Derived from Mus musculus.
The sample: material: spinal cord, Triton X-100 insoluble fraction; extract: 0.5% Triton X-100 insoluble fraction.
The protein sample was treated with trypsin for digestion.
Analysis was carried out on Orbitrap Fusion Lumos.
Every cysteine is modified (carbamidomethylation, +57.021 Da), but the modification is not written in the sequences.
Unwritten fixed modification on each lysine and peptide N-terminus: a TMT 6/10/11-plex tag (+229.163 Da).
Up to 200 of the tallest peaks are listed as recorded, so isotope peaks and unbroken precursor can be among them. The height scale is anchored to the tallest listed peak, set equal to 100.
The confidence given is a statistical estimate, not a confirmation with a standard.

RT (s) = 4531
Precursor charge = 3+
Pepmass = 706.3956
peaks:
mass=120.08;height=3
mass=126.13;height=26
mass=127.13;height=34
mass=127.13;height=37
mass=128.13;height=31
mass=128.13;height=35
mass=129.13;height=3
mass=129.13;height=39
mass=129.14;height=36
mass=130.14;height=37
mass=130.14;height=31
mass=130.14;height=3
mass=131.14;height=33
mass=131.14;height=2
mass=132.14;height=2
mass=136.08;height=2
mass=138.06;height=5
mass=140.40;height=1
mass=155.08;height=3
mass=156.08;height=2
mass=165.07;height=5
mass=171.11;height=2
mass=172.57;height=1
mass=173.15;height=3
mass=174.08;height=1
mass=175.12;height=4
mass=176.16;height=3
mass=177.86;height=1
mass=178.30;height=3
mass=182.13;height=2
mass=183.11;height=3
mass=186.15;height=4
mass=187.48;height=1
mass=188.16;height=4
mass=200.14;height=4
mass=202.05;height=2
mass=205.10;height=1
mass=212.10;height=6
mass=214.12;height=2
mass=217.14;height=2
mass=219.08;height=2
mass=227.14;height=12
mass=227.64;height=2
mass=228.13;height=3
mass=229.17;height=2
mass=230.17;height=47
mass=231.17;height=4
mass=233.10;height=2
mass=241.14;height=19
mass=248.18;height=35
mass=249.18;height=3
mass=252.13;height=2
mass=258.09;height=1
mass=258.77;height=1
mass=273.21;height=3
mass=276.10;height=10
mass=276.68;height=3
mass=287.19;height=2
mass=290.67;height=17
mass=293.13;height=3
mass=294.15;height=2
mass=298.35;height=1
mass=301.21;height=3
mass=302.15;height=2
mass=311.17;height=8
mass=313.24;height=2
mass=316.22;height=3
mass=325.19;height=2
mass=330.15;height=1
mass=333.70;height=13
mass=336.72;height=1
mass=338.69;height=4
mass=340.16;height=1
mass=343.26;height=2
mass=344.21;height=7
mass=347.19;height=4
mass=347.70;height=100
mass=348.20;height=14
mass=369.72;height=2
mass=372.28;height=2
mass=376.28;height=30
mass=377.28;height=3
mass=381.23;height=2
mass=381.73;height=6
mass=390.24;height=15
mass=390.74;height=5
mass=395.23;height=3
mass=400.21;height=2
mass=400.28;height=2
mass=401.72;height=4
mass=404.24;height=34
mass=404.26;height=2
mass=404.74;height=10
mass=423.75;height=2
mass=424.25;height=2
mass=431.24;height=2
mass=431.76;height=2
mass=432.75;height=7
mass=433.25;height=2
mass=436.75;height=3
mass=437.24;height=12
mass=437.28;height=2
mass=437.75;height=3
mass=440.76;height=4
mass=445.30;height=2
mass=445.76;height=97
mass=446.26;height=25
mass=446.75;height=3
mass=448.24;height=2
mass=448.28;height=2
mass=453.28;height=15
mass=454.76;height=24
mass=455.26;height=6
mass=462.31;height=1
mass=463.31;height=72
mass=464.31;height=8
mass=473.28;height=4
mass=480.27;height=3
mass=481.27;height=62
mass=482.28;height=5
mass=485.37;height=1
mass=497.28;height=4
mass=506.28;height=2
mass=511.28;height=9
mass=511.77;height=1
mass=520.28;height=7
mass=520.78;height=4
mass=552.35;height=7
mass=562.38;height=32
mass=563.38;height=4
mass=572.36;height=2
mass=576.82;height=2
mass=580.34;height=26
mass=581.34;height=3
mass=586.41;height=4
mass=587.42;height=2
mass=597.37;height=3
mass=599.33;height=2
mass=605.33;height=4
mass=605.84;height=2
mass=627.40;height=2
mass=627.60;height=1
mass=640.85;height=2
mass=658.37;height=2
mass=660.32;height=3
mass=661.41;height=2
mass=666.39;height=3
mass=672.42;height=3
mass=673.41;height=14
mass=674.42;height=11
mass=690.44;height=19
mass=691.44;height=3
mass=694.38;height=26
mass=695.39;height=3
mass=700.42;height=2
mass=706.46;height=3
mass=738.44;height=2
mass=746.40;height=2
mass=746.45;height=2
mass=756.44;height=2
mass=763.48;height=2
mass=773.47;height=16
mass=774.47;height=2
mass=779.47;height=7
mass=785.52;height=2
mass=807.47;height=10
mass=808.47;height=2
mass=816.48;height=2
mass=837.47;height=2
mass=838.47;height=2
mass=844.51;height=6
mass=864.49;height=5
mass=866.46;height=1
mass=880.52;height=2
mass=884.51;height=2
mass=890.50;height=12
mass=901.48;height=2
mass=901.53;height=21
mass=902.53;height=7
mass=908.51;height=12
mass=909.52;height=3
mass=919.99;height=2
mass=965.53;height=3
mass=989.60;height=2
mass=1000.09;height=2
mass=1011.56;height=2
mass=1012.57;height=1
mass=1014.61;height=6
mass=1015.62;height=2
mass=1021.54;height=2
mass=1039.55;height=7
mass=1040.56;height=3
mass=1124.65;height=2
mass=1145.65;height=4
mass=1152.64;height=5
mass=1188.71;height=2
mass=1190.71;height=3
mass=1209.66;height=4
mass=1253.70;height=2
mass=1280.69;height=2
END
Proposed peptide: GGHVNLTMLGAM(ox)QVSK 0.99
Mods: oxidation on M12
Calculated monoisotopic mass: 2116.1539 Da
Error: +5.2 ppm
Intensity explained: 80%
Backbone bonds with an ion: 15 of 15
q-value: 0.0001
Residues the ladder does not order: none
Peak annotations:
- y_1, 376.28
- y_2, 463.31
- y_3, 562.38
- y_4, 690.44
- y_5, 837.47
- y_7, 965.53
- b_1, 287.19
- b_2, 344.21
- b_3, 481.27
- b_3++, 241.14
- b_4, 580.34
- b_4++, 290.67
- b_5, 694.38
- b_5++, 347.70
- b_6, 807.47
- b_6++, 404.24
- b_7, 908.51
- b_7++, 454.76
- b_8, 1039.55
- b_8++, 520.28
- b_9, 1152.64
- b_9++, 576.82
- b_10, 1209.66
- b_10++, 605.33
- b_11, 1280.69
- b_11++, 640.85
- y_2-H2O, 445.30
- y_4-H2O, 672.42
- y_4-NH3, 673.41
- y_4-H2O++, 336.72
- y_5-CH4SO, 773.47
- y_6-CH4SO, 844.51
- y_7-CH4SO, 901.53
- y_8-CH4SO, 1014.61
- y_9-CH4SO, 1145.65
- b_5-H2O++, 338.69
- b_6-H2O++, 395.23
- b_7-H2O, 890.50
- b_7-H2O++, 445.76
- b_8-H2O, 1021.54
- b_8-H2O++, 511.28
- b_8-NH3++, 511.77
- a_2, 316.22
- a_3, 453.28
- a_4, 552.35
- a_5, 666.39
- a_6, 779.47
- a_7, 880.52
- a_8, 1011.56
- a_9, 1124.65
- internal LG, 171.11
- internal NL-CO, 200.14
- internal TM-CO, 205.10
- internal VN, 214.12
- internal AM(ox), 219.08
- internal NL, 228.13
- internal TM, 233.10
- internal M(ox)Q, 276.10
- internal MLG, 302.15
- tag ion, 230.17
- tag reporter, 126.13
- tag reporter, 127.13
- tag reporter, 127.13
- tag reporter, 128.13
- tag reporter, 128.13
- tag reporter, 129.13
- tag reporter, 129.13
- tag reporter, 129.14
- tag reporter, 130.14
- tag reporter, 130.14
- tag reporter, 130.14
- tag reporter, 131.14
- tag reporter, 131.14
- tag reporter iso1, 132.14
- tag ion iso1, 231.17
- b_5++ iso1, 348.20
- y_1 iso1, 377.28
- b_6++ iso1, 404.74
- b_7-H2O++ iso1, 446.26
- b_7++ iso1, 455.26
- y_2 iso1, 464.31
- b_3 iso1, 482.28
- b_8++ iso1, 520.78
- y_3 iso1, 563.38
- b_4 iso1, 581.34
- b_10++ iso1, 605.84
- y_4-NH3 iso1, 674.42
- y_4 iso1, 691.44
- b_5 iso1, 695.39
- y_5-CH4SO iso1, 774.47
- b_6 iso1, 808.47
- y_5 iso1, 838.47
- y_7-CH4SO iso1, 902.53
- b_7 iso1, 909.52
- a_8 iso1, 1012.57
- y_8-CH4SO iso1, 1015.62
- b_8 iso1, 1040.56